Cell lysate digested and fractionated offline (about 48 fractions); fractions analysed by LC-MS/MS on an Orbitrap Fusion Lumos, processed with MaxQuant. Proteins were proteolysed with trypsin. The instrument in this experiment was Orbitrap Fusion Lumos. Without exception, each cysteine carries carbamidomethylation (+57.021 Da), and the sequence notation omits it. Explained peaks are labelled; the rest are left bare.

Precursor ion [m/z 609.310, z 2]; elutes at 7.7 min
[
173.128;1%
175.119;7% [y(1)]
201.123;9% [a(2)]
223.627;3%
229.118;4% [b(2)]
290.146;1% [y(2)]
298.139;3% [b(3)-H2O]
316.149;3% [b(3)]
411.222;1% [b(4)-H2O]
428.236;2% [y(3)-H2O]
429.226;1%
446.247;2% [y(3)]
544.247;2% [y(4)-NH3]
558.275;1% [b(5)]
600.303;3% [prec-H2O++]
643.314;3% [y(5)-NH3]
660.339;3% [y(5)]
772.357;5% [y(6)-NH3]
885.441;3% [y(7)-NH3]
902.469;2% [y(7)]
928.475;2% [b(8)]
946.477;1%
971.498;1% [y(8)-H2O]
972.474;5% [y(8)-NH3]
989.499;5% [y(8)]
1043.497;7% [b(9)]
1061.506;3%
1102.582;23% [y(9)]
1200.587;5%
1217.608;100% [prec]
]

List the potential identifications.
  DLSLEVDRDR - high

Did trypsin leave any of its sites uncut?
The count is 1, after R8.

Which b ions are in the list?
b2, b3, b5, b8 and b9.

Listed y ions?
y1, y2, y3, y5, y7, y8 and y9.